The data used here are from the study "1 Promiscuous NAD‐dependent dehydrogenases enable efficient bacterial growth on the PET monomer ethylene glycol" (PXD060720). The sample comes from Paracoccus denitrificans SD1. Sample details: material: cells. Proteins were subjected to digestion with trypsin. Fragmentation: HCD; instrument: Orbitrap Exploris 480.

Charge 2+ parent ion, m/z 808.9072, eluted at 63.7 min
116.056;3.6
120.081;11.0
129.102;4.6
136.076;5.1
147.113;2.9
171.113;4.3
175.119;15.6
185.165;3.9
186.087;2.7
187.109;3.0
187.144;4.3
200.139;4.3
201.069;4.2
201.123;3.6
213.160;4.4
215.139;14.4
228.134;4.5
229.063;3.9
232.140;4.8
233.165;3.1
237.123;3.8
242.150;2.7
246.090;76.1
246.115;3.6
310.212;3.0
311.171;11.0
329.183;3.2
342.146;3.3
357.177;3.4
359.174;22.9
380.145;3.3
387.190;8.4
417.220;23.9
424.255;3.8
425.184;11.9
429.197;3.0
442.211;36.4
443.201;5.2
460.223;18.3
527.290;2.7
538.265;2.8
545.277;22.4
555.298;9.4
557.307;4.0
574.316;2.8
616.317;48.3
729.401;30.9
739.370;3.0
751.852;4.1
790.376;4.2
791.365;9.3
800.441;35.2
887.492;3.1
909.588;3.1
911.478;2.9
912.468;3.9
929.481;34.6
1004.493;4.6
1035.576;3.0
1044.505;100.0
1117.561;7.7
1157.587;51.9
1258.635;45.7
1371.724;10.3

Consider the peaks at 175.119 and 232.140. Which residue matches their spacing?
It works out to 57.021, which fits glycine (G) (residue mass 57.021).

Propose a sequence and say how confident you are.
MNLTIDEALAQGGAGR (confidence 99%)

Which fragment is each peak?
y1+ 175.119
int. QG 186.087
int. LT-CO 187.144
int. NL-CO 200.139
int. LT 215.139
int. NL 228.134
b2-NH3+ 229.063
y2+ 232.140
b2+ 246.090
int. NLT-H2O 311.171
int. NLT 329.183
b3-NH3+ 342.146
b3+ 359.174
y5+ 417.220
int. IDEA 429.197
b4-H2O+ 442.211
b4-NH3+ 443.201
b4+ 460.223
y6+ 545.277
b5-H2O+ 555.298
y7+ 616.317
y8+ 729.401
y9+ 800.441
y10-H2O+ 911.478
y10+ 929.481
y11+ 1044.505
y12+ 1157.587
y13+ 1258.635
y14+ 1371.724

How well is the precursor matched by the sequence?
Calc. m/z 808.9067, error +0.6 ppm.

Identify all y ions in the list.
y1, y2, y5, y6, y7, y8, y9, y10, y11, y12, y13 and y14.